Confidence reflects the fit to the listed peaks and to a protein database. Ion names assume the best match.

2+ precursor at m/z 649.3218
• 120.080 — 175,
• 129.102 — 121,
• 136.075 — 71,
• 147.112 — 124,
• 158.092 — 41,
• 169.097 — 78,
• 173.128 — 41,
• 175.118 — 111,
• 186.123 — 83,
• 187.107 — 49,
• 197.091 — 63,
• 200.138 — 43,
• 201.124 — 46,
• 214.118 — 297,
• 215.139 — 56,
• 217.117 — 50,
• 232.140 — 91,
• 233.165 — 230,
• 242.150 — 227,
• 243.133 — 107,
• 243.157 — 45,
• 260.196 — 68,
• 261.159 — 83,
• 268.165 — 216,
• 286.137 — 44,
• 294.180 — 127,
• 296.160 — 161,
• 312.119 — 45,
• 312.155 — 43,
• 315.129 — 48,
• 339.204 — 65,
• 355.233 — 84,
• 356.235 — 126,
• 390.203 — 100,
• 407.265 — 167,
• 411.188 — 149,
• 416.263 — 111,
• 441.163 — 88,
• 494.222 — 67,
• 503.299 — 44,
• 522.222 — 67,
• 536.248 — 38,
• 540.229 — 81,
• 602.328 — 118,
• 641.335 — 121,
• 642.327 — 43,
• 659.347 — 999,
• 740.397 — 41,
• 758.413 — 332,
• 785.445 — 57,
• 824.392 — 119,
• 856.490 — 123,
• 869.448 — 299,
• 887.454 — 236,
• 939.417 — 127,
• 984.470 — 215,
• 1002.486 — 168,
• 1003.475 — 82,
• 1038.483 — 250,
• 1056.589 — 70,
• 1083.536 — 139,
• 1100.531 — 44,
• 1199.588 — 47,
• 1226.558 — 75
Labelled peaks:
m/z 175.118: y1
m/z 232.140: y2
m/z 416.263: y4
m/z 602.328: y6
m/z 659.347: y7
m/z 758.413: y8
m/z 887.454: y9
m/z 1002.486: y10
m/z 197.091: b2
m/z 296.160: b3
m/z 411.188: b4
m/z 540.229: b5
m/z 158.092: y1-NH3
m/z 641.335: y7-H2O
m/z 642.327: y7-NH3
m/z 740.397: y8-H2O
m/z 869.448: y9-H2O
m/z 984.470: y10-H2O
m/z 1083.536: y11-H2O
m/z 522.222: b5-H2O
m/z 169.097: a2
m/z 268.165: a3
m/z 214.118: internal VGG
m/z 242.150: internal ALG
m/z 312.119: internal N(-17.03)VD
m/z 315.129: internal GGEA
m/z 441.163: internal N(-17.03)VDE
Top candidate: VN(-17.03)VDEVGGEALGR
Confidence in the match: 0.50
Close rivals: none
Measured neutral mass: 1296.629 Da

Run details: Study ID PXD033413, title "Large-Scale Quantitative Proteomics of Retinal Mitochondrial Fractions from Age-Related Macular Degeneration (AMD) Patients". Sampled organism(s): Homo sapiens. Recorded for this sample: material: retinal pigment epithelium, organelle-enriched fraction; clinical group: early AMD (Minnesota Grading System stage 2). Digestion was done with trypsin. MS instrument: Orbitrap Fusion Lumos.